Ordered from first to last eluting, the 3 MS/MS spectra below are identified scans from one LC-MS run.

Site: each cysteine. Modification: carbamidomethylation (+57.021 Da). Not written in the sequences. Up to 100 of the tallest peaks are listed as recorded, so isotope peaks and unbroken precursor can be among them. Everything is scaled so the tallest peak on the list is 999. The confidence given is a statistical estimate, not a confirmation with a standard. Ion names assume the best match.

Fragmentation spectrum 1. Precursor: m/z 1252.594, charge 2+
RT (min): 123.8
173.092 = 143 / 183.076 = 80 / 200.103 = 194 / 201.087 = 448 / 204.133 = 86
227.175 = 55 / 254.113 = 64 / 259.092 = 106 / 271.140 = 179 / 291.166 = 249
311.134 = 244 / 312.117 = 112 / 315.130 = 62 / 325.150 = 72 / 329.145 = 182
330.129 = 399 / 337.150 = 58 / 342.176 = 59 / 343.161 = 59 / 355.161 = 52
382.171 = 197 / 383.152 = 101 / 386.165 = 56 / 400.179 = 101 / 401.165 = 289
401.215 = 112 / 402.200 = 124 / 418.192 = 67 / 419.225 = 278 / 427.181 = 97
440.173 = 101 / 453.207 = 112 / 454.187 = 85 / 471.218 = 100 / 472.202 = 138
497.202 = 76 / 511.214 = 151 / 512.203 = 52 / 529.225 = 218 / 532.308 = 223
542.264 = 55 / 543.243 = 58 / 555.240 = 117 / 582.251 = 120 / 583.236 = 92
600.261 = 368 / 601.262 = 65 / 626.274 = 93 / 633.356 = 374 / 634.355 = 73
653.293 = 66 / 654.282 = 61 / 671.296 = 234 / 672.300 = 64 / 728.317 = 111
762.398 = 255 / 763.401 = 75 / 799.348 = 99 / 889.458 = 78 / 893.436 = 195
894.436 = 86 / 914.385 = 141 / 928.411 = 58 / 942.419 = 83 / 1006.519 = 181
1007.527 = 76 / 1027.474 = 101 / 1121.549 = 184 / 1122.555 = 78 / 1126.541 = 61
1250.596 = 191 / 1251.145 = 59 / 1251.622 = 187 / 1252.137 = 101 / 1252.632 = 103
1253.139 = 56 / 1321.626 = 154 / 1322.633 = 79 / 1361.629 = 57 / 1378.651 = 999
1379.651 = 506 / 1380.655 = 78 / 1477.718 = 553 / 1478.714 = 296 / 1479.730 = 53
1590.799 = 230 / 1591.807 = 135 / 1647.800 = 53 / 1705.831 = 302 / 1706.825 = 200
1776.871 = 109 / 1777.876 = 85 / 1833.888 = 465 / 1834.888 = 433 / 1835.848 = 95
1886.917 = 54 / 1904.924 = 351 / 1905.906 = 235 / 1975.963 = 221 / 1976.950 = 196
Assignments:
ion	m/z
a2	173.092
b2-H2O	183.076
internal-AQ	200.103
b2	201.087
y2	204.133
internal-EE	259.092
internal-AQA	271.140
y3	291.166
internal-EAQ-H2O	311.134
b3-H2O	312.117
internal-AGAD	315.130
internal-EAQ	329.145
b3	330.129
internal-AQAA	342.176
b4-H2O	383.152
b4	401.165
y4-H2O	401.215
y4-NH3	402.200
y4	419.225
b5-H2O	511.214
b5-NH3	512.203
b5	529.225
y5	532.308
b6-H2O	582.251
b6-NH3	583.236
b6	600.261
b6 iso1	601.262
y6	633.356
y6 iso1	634.355
b7-H2O	653.293
b7	671.296
b7 iso1	672.300
b8	728.317
y7	762.398
y7 iso1	763.401
y8	893.436
y8 iso1	894.436
b10	914.385
y9	1006.519
y9 iso1	1007.527
b11	1027.474
y10	1121.549
y10 iso1	1122.555
b12	1126.541
y11	1250.596
y12	1321.626
y12 iso1	1322.633
y13-NH3	1361.629
y13	1378.651
y13 iso1	1379.651
y13 iso2	1380.655
y14	1477.718
y14 iso1	1478.714
y15	1590.799
y15 iso1	1591.807
y16	1705.831
y16 iso1	1706.825
y17	1776.871
y17 iso1	1777.876
y18	1833.888
y18 iso1	1834.888
y19-H2O	1886.917
y19	1904.924
y20	1975.963
y20 iso1	1976.950
Interpretation: AEEAQAAGADIVGAEDLMETIQSGK
Probability correct: 99%
Not ruled out: none
Explained intensity: 80%
Backbone bonds with an ion: 22 of 24
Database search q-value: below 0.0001
Protein match: Large ribosomal subunit protein uL1 (rplA, Q5LMQ0)
Residues: 84-108
Neutral mass: 2503.173 Da

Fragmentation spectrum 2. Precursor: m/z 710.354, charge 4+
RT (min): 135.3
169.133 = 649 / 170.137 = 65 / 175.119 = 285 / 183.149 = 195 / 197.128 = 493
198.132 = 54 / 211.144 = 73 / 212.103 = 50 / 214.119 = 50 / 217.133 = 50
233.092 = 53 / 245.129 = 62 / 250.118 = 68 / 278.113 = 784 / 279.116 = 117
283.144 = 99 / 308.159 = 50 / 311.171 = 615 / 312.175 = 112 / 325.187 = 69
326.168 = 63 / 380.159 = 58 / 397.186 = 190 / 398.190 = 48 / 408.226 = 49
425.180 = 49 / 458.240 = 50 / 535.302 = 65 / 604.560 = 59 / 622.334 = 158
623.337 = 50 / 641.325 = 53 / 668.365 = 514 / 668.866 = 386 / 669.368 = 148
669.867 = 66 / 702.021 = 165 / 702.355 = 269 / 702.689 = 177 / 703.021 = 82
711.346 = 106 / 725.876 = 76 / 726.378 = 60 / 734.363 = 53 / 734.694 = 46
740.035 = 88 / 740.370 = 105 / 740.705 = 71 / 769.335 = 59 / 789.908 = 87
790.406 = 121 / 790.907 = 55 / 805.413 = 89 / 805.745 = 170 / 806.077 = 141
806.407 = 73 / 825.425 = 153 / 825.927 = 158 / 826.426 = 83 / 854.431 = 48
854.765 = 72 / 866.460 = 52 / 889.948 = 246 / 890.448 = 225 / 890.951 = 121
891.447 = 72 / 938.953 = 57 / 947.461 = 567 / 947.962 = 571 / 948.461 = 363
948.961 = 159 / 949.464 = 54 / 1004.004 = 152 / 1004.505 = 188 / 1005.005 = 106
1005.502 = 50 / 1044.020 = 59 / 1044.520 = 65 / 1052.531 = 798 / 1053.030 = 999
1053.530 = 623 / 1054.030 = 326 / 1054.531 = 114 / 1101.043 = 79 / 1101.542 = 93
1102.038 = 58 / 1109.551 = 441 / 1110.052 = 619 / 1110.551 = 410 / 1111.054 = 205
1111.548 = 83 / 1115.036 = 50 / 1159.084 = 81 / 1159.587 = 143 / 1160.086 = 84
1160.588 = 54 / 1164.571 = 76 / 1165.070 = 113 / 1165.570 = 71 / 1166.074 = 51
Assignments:
ion	m/z
internal-PV-CO	169.133
internal-PV-CO iso1	170.137
y1	175.119
internal-PI-CO	183.149
internal-PV	197.128
internal-PV iso1	198.132
internal-PI	211.144
internal-NP	212.103
internal-VN	214.119
internal-FP-CO	217.133
internal-FP	245.129
a3	250.118
b3	278.113
b3 iso1	279.116
internal-PVN	311.171
internal-PVN iso1	312.175
internal-NPI	325.187
internal-PID	326.168
a4	397.186
a4 iso1	398.190
internal-PVNP	408.226
b4	425.180
internal-FPVN	458.240
y4	535.302
y5	622.334
y5 iso1	623.337
y11²⁺	668.365
y11²⁺ iso1	668.866
y11²⁺ iso2	669.368
y11²⁺ iso3	669.867
y18³⁺	702.021
y18³⁺ iso1	702.355
y18³⁺ iso2	702.689
y18³⁺ iso3	703.021
y12²⁺	725.876
y12²⁺ iso1	726.378
y19³⁺	740.035
y19³⁺ iso1	740.370
y19³⁺ iso2	740.705
y13²⁺	789.908
y13²⁺ iso1	790.406
y13²⁺ iso2	790.907
y21³⁺	805.413
y21³⁺ iso1	805.745
y21³⁺ iso2	806.077
y21³⁺ iso3	806.407
y14²⁺	825.425
y14²⁺ iso1	825.927
y14²⁺ iso2	826.426
y22³⁺	854.431
y22³⁺ iso1	854.765
y7	866.460
y15²⁺	889.948
y15²⁺ iso1	890.448
y15²⁺ iso2	890.951
y15²⁺ iso3	891.447
y16-NH3²⁺	938.953
y16²⁺	947.461
y16²⁺ iso1	947.962
y16²⁺ iso2	948.461
y16²⁺ iso3	948.961
y17²⁺	1004.004
y17²⁺ iso1	1004.505
y17²⁺ iso2	1005.005
y17²⁺ iso3	1005.502
y18-NH3²⁺	1044.020
y18-NH3²⁺ iso1	1044.520
y18²⁺	1052.531
y18²⁺ iso1	1053.030
y18²⁺ iso2	1053.530
y18²⁺ iso3	1054.030
y19-NH3²⁺	1101.043
y19-NH3²⁺ iso1	1101.542
y19-NH3²⁺ iso2	1102.038
y19²⁺	1109.551
y19²⁺ iso1	1110.052
y19²⁺ iso2	1110.551
y19²⁺ iso3	1111.054
y20²⁺	1159.084
y20²⁺ iso1	1159.587
y20²⁺ iso2	1160.086
y20²⁺ iso3	1160.588
Interpretation: GGYFPVNPIDEAQDLRAEMLSTMKR
Probability correct: 99%
Not ruled out: none
Explained intensity: 93%
Backbone bonds with an ion: 16 of 24
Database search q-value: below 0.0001
Protein match: Glutamine synthetase (glnA, Q5LR37)
Residues: 178-202
Neutral mass: 2837.387 Da

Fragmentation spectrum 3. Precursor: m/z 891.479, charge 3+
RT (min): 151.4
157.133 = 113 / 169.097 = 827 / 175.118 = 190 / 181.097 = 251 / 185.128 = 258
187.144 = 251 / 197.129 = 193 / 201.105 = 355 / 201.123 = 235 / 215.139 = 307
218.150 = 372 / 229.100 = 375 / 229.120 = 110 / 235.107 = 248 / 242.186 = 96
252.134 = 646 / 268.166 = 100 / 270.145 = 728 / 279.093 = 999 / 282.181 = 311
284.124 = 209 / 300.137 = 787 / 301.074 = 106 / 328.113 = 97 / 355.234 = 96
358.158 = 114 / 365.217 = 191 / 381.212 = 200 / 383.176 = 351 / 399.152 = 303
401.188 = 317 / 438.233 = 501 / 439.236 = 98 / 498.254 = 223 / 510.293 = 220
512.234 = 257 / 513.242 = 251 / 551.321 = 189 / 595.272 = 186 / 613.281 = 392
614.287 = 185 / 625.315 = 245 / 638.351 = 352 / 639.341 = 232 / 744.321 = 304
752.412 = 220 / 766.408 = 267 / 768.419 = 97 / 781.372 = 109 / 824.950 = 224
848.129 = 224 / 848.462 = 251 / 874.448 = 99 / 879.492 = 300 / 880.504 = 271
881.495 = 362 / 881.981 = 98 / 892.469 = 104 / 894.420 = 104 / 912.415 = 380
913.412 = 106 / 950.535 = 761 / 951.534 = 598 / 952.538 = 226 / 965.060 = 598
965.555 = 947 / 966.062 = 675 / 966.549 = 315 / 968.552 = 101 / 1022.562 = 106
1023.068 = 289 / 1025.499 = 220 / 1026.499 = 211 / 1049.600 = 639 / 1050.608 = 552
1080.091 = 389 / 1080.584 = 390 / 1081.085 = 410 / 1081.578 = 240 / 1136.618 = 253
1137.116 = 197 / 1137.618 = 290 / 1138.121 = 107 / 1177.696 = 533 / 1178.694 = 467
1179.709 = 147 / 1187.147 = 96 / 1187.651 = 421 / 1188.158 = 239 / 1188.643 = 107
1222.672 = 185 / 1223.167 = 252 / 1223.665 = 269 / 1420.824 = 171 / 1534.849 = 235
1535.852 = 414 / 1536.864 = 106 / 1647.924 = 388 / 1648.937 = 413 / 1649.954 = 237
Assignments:
ion	m/z
internal-AI-CO	157.133
internal-PA	169.097
internal-AI	185.128
internal-TI-CO	187.144
internal-TI-H2O	197.129
a2	201.105
y2-NH3	201.123
internal-TI	215.139
y2	218.150
b2	229.100
internal-ID	229.120
internal-YA	235.107
internal-IK	242.186
internal-PAT-H2O	252.134
internal-PAT	270.145
internal-PAI	282.181
internal-DPA	284.124
b3	300.137
internal-DDP	328.113
internal-LDE	358.158
y3	381.212
b4-H2O	383.176
internal-DDPA	399.152
b4	401.188
y4	438.233
y4 iso1	439.236
internal-PATID	498.254
internal-PAILD	510.293
y5	551.321
internal-PATIDD	613.281
internal-PATIDD iso1	614.287
y6	638.351
b7	744.321
y7	766.408
y8	879.492
b9-H2O	894.420
b9	912.415
b9 iso1	913.412
y9	950.535
y9 iso1	951.534
y9 iso2	952.538
y18²⁺	965.060
y18²⁺ iso1	965.555
y18²⁺ iso2	966.062
y19²⁺	1022.562
b10	1025.499
b10 iso1	1026.499
y10	1049.600
y10 iso1	1050.608
y20²⁺	1080.091
y20²⁺ iso1	1080.584
y20²⁺ iso2	1081.085
y20²⁺ iso3	1081.578
y21²⁺	1136.618
y21²⁺ iso1	1137.116
y21²⁺ iso2	1137.618
y21²⁺ iso3	1138.121
y11	1177.696
y11 iso1	1178.694
y22²⁺	1187.147
y23²⁺	1222.672
y23²⁺ iso1	1223.167
y23²⁺ iso2	1223.665
y14	1534.849
y14 iso1	1535.852
y14 iso2	1536.864
y15	1647.924
y15 iso1	1648.937
y15 iso2	1649.954
Interpretation: MPATIDDPAILDEIKVALQSLGYAK
Probability correct: 99%
Not ruled out: none
Explained intensity: 77%
Backbone bonds with an ion: 19 of 24
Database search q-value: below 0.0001
Protein match: Propionate--CoA ligase (prpE, Q5LPB4)
Residues: 605-629
Neutral mass: 2671.415 Da

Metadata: Organisms in this study: Alteromonas macleodii and Ruegeria pomeroyi DSS-3. The sample: strain: DSS-3; material: cells; medium: glucose + acetate. Digest: trypsin. The measurements were made on Orbitrap Fusion.